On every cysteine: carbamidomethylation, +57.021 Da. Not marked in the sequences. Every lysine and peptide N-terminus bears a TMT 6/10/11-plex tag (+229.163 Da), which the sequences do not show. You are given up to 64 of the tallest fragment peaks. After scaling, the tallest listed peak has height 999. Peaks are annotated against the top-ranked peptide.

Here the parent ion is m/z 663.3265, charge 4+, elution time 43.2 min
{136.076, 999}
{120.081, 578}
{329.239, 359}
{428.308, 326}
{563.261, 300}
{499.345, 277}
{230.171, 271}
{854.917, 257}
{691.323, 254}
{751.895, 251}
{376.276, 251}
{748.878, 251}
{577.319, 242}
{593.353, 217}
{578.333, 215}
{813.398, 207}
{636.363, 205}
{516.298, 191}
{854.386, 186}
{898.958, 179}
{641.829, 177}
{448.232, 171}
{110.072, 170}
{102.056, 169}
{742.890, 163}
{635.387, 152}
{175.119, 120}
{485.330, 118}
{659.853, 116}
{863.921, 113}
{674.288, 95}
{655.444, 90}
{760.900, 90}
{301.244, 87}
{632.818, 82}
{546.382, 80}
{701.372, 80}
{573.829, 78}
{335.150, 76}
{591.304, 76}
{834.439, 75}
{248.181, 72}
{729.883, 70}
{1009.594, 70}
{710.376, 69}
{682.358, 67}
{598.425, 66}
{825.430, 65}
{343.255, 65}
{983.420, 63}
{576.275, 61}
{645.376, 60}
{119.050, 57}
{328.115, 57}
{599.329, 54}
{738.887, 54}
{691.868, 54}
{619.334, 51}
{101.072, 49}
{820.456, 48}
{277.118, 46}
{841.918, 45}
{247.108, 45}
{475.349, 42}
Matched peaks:
- y1, 175.119
- y2, 335.150
- y3, 448.232
- y4, 563.261
- y5, 691.323
- y6, 854.386
- y7, 983.420
- b1, 343.255
- b3, 485.330
- b5, 655.444
- b9, 1009.594
- b10²⁺, 573.829
- b12²⁺, 659.853
- b13²⁺, 710.376
- b14²⁺, 760.900
- b15²⁺, 834.439
- b16²⁺, 898.958
- y5-NH3, 674.288
- b13-H2O²⁺, 701.372
- b14-H2O²⁺, 751.895
- b15-H2O²⁺, 825.430
- int(FE), 277.118
- imm Q, 101.072
- imm E, 102.056
- imm H, 110.072
- imm F, 120.081
- imm Y, 136.076
- whole tag, 230.171
Top hit: LAALGPEGAHGDTTFEYQDLCR - 99%
Modifications: only the fixed ones
Theoretical neutral mass: 2649.2696 Da
Error: +2.7 ppm
Explained intensity: 50%
Backbone bonds with an ion: 15 of 21
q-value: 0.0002
Protein match: Receptor-type tyrosine-protein phosphatase-like N (Ptprn, Q63259)
Protein positions: 616-637
Neutral mass: 2649.277 Da

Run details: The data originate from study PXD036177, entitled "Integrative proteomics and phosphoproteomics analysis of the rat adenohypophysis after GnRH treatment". The biological source of the sample is Rattus norvegicus. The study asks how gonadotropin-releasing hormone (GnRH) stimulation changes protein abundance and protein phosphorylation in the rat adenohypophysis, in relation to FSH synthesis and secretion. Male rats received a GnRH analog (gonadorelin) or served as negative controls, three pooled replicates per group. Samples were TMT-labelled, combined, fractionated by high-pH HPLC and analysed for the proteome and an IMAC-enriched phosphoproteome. Sample conditions: material: adenohypophysis; multiplexed conditions: negative control and GnRH (gonadorelin) treated. Protein digestion was performed with trypsin. For these measurements the instrument was Q Exactive HF and fragmentation was done by HCD.